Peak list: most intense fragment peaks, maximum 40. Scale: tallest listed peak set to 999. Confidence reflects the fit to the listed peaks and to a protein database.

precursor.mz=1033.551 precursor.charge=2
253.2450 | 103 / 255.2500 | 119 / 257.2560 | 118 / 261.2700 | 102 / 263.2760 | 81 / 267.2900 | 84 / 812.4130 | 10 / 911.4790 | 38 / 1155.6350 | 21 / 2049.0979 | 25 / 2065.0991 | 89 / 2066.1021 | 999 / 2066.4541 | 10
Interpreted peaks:
| m/z | ion |
|---|---|
| 812.4130 | b4 |
| 911.4790 | b5 |
| 1155.6350 | y8 |
| 2066.1021 | precursor |
Possible sequences:
  (+304.21)-SYEQVPSQGFTSK(+304.21) (60%)
Precursor neutral mass: 2065.087 Da

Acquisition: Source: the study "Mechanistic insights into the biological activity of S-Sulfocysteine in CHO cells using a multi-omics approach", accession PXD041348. Source organism: Cricetulus griseus. The sample: run type: fraction series; strain: CHO-K1 GS; material: cells; extract: tryptic peptides, high pH reversed-phase fraction; fraction: fraction 3. Protease used: trypsin. Acquired on timsTOF Pro.